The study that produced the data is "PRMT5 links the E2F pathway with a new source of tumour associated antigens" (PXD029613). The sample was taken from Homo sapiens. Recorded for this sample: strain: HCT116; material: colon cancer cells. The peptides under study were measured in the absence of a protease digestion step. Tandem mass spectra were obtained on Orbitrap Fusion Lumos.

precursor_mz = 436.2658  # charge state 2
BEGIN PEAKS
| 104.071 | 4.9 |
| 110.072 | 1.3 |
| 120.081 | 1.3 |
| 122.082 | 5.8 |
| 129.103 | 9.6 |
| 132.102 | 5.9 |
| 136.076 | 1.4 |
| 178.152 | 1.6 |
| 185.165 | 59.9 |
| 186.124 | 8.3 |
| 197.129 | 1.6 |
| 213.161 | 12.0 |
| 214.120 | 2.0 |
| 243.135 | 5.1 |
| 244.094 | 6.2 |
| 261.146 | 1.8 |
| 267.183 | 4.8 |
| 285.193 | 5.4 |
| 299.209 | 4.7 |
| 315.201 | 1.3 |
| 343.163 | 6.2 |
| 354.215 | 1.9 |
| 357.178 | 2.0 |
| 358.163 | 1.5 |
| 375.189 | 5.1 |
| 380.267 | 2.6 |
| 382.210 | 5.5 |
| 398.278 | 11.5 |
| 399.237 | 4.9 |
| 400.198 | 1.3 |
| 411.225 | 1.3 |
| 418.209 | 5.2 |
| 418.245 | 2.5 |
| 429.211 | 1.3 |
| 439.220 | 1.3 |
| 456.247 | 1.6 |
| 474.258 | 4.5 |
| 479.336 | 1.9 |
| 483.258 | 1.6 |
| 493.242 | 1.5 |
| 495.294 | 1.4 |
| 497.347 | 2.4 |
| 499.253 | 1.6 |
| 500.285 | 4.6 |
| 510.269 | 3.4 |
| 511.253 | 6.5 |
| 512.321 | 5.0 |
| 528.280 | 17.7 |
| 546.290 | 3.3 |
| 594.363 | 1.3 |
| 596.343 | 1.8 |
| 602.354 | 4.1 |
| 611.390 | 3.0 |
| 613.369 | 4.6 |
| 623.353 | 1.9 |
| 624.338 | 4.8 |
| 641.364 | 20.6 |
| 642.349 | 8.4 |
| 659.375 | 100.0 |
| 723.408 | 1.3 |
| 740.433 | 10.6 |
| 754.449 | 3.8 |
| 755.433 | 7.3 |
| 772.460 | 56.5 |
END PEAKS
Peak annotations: y6 659.375, a2 185.165, y7 772.460, y6-H2O 641.364, b2 213.161, b4 398.278, b7 740.433, y6-NH3 642.349, int. GK 186.124, y7-NH3 755.433, int. NE 244.094, int. VNE 343.163, y1 132.102, int. GKV 285.193, y2-H2O 243.135, y3 375.189, int. GKVN 399.237, int. LGK 299.209, y4 474.258, y5 602.354, y7-H2O 754.449, b6 611.390, b4-H2O 380.267, b5 497.347, int. VN 214.120, y3-H2O 357.178, b5-H2O 479.336, y2 261.146, y4-H2O 456.247, y3-NH3 358.163, b7-NH3 723.408, b6-NH3 594.363
Candidates:
#1 VLGKVNEI (0.99)
Modifications: none; Formula: C39H70N10O12; Calculated monoisotopic mass: 870.5175 Da; Explained intensity: 77%; Bonds covered: 7 of 7; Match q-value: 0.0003; From protein: Dynactin subunit 2 (DCTN2, Q13561); Residues: 286-293; Organism: Homo sapiens; Precursor neutral mass: 870.517 Da; Order not shown by the fragments: none